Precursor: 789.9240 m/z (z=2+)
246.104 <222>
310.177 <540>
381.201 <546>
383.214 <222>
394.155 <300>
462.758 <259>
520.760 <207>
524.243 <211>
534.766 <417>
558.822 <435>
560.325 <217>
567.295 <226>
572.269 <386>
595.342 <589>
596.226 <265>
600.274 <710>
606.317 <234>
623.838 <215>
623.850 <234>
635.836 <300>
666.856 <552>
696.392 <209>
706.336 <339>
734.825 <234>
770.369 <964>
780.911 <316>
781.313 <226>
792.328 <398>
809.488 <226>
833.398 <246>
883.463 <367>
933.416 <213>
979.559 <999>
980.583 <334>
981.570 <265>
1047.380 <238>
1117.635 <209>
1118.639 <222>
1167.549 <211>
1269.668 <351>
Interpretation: VFSEHGLLTTIAYK
Confidence in the match: 0.99
Chemical formula: C74H115N17O21
Calculated monoisotopic mass: 1577.8453 Da
Precursor error: -7.5 ppm
Measured neutral mass: 1577.833 Da
Order not fixed by the main ion series: V1-F2, S3-E4, G6-L7, T10-A12, Y13-K14
Identified fragments:
y2 310.177
y5 595.342
y6 696.392
y7 809.488
y10++ 558.822
y12++ 666.856
b5 600.274
b7 770.369
b8 883.463
b12 1269.668
precursor-H2O++ 780.911

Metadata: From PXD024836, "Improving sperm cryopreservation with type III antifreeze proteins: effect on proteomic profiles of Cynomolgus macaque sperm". Experimental condition: organism: Macaca fascicularis; material: sperm. Digested with trypsin. Measured on timsTOF Pro.